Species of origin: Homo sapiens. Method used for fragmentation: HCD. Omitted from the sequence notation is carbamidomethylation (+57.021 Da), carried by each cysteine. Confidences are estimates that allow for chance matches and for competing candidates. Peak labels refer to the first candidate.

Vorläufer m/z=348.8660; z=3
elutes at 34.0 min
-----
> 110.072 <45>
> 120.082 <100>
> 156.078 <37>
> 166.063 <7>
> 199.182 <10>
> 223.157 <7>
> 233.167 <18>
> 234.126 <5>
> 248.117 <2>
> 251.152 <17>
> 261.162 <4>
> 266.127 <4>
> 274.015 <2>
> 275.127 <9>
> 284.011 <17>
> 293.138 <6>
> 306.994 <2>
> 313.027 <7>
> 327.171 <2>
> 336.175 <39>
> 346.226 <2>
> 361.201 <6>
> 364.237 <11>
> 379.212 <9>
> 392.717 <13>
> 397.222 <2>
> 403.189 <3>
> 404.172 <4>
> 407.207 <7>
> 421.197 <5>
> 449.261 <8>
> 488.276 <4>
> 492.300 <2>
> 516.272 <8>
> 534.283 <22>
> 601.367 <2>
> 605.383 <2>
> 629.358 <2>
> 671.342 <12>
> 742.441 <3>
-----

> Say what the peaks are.
156.078	y_1 +H
293.138	y_2 +H
421.197	y_3 +Q
534.283	y_4 +I
671.342	y_5 +H
336.175	y_5^2
392.717	y_6^2 +I
449.261	y_7^2 +L
261.162	b_2 +FL
275.127	y_2-H2O
403.189	y_3-H2O
404.172	y_3-NH3
516.272	y_4-H2O
233.167	a_2
223.157	IH-CO internal
251.152	IH internal
266.127	QH internal
364.237	LIH internal
379.212	HIQ internal
492.300	IHIQ internal
110.072	imm(H)
120.082	imm(F)

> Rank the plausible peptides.
FLIHIQHH (prob. 99%)

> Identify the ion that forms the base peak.
m/z 120.082 = imm(F); the immonium ion of phenylalanine.